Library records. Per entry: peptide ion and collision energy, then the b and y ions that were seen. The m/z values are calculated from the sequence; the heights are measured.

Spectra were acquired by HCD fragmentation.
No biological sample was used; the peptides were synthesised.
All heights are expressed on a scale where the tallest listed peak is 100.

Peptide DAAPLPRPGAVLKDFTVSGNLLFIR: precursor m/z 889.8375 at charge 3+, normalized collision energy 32
175.119	17	y1
187.071	68	b2
258.108	24	b3
288.203	5	y2
355.161	14	b4
435.271	10	y3
468.245	7	b5
548.355	9	y4
643.883	3	b13 2+
661.440	5	y5
701.396	32	b14 2+
721.399	8	b7
755.425	8	y13 2+
774.930	7	b15 2+
811.967	4	y14 2+
818.452	2	b8
825.454	4	b16 2+
832.504	39	y7
861.501	6	y15 2+
874.988	2	b17 2+
875.473	6	b9
919.536	100	y8
946.510	8	b10
1004.037	2	b20 2+
1018.604	59	y9
1045.579	29	b11
1100.634	7	y20 2+
1119.652	45	y10
1157.176	4	y21 2+
1158.663	35	b12
1205.702	20	y22 2+
1266.720	26	y11
1286.758	5	b13
1381.747	37	y12
1401.785	3	b14
1509.842	4	y13
1622.927	2	y14

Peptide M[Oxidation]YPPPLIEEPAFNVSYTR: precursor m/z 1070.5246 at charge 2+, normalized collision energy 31
175.119	3	y1
276.167	2	y2
311.106	8	b2
408.159	15	b3
439.230	2	y3
505.212	1	b4
526.262	4	y4
527.769	1	y9 2+
625.330	1	y5
715.348	1	b6
739.373	4	y6
818.422	11	y14 2+
828.432	2	b7
866.949	96	y15 2+
886.442	2	y7
915.475	100	y16 2+
957.475	2	b8
1054.532	40	y9
1183.574	14	y10
1312.617	24	y11
1425.701	12	y12
1538.785	3	y13
1635.838	21	y14
1732.891	14	y15
1829.943	6	y16

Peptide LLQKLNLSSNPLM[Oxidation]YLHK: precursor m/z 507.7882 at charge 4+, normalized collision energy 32
147.113	19	y1
227.175	43	b2
284.172	35	y2
354.181	4	y5 2+
355.234	5	b3
397.256	9	y3
455.790	7	b8 2+
459.249	100	y7 2+
483.329	6	b4
499.306	5	b9 2+
516.271	16	y8 2+
556.327	18	b10 2+
558.640	5	y14 3+
559.787	7	y9 2+
560.319	30	y4
601.326	5	y15 3+
603.303	14	y10 2+
628.013	5	b16 3+
639.021	14	y16 3+
659.845	5	y11 2+
707.354	85	y5
710.456	17	b6
773.408	13	y13 2+
820.439	23	y6
823.540	5	b7
837.456	14	y14 2+
917.491	69	y7
997.604	6	b9
1031.534	7	y8
1111.647	4	b10
1118.566	9	y9
1205.598	6	y10

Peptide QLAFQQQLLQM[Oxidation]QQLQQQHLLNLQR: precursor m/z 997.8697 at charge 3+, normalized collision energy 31
175.119	71	y1
242.150	100	b2
303.178	31	y2
313.187	91	b3
416.262	29	y3
447.269	8	y7 2+
460.255	18	b4
530.305	78	y4
643.389	89	y5
695.899	17	y11 2+
716.373	20	b6
756.473	72	y6
823.958	11	y13 2+
844.431	9	b7
893.532	94	y7
897.476	26	y14 2+
957.515	9	b8
961.505	17	y15 2+
1018.047	35	y16 2+
1021.590	40	y8
1074.589	37	y17 2+
1138.618	8	y18 2+
1149.649	52	y9
1198.658	17	b10
1202.648	18	y19 2+
1277.707	60	y10
1375.730	9	y22 2+
1390.791	35	y11
1518.850	23	y12
1646.909	14	y13

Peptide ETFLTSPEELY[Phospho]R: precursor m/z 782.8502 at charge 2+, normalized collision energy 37
175.119	18	y1
231.098	16	b2
378.166	14	b3
418.149	9	y2
443.689	12	y6 2+
531.233	14	y3
660.275	13	y4
789.318	10	y5
886.371	100	y6
973.403	63	y7
1074.450	85	y8
1187.534	20	y9
1334.603	4	y10